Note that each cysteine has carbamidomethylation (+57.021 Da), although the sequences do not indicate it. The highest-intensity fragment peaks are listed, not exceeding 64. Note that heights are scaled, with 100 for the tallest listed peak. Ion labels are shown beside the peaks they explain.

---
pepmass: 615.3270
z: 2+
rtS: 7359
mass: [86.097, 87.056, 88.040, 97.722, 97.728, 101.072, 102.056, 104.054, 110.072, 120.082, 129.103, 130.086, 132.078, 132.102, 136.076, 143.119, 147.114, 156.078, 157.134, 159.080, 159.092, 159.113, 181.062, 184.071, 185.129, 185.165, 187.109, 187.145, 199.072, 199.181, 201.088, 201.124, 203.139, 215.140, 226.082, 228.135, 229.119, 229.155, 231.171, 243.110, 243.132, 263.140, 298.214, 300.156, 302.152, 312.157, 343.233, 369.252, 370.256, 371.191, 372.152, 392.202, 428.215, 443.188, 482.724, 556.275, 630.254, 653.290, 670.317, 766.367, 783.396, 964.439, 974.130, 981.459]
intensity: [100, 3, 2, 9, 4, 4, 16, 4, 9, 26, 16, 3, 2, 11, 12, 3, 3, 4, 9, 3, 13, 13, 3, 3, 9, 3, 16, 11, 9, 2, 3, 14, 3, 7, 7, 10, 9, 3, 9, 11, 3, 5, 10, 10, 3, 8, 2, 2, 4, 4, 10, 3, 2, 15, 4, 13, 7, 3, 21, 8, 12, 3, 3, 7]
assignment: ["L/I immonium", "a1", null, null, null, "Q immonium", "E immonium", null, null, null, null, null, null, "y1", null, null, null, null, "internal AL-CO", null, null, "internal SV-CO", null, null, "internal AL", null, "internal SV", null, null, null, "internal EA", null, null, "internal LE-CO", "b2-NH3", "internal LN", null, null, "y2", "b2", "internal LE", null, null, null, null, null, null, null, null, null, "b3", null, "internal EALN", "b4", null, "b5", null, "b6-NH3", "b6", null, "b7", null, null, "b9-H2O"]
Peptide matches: {"NQEALNLESVL": "near certain, 99%"}
Mods: none | Calculated monoisotopic mass: 1228.6299 Da | Explained intensity: 56% | Taxon: Nematostella vectensis | Precursor neutral mass: 1228.639 Da | Order taken from the database: N1-Q2, E8-S9

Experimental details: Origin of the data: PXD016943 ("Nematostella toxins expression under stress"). The analysed material came from Nematostella vectensis. The sample: material: whole polyps (3 females pooled); strain: North Carolina population; treatment: control (20 °C, normal conditions). The digest was prepared with trypsin. The mass spectrometer used was Q Exactive, with HCD as the fragmentation method.